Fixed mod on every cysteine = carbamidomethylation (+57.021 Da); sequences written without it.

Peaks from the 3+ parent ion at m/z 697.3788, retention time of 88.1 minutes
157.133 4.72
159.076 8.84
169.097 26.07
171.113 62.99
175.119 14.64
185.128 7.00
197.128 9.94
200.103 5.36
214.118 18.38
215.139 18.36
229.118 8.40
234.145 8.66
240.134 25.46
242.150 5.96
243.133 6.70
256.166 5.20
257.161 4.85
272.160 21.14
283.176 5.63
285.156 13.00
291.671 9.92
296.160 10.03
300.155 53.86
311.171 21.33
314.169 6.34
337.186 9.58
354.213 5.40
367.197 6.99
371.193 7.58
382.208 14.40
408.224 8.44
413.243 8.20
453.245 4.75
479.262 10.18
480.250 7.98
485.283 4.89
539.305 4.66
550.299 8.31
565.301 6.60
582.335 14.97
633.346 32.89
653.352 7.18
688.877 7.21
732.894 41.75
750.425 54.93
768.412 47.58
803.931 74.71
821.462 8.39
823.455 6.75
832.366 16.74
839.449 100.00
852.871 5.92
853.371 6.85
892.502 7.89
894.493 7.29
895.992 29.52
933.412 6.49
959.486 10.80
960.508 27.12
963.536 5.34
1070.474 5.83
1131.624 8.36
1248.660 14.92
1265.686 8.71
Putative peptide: AVEIAAAAQPAWAAVNPQRR - strong, 90%
Modified residues: none
Formula: C92H148N30O26
Theoretical neutral mass: 2089.1181 Da
Precursor error: -1.7 ppm
Explained intensity: 70%
Bonds covered: 8 of 19
Organism: Ruegeria pomeroyi
Neutral mass: 2089.115 Da
Ions assigned: 175.119 y1, 1265.686 y11, 633.346 y11++, 732.894 y13++, 768.412 y14++, 803.931 y15++, 839.449 y16++, 895.992 y17++, 960.508 y18++, 171.113 b2, 300.155 b3, 413.243 b4, 539.305 y4-NH3, 653.352 y5-NH3, 823.455 y7-NH3, 894.493 y8-NH3, 1248.660 y11-NH3, 272.160 a3, 157.133 IA-CO internal, 169.097 PA internal, 185.128 IA internal, 200.103 AQ internal, 214.118 VN internal, 215.139 EI-CO internal, 229.118 VE internal, 242.150 AAV internal, 243.133 EI internal, 256.166 IAA internal, 285.156 AVN internal, 296.160 EIA-H2O internal, 311.171 VNP internal, 314.169 EIA internal, 382.208 AVNP internal

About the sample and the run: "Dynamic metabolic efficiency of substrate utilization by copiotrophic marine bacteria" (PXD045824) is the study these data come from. The study's record names Alteromonas macleodii and Ruegeria pomeroyi DSS-3. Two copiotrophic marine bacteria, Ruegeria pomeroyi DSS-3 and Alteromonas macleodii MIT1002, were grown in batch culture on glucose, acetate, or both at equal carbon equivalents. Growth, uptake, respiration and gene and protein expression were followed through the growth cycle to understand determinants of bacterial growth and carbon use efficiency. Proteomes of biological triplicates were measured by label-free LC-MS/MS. Recorded for this sample: strain: DSS-3; material: cells; medium: glucose + acetate. Protein cleavage by trypsin. The peptides were measured on Orbitrap Fusion.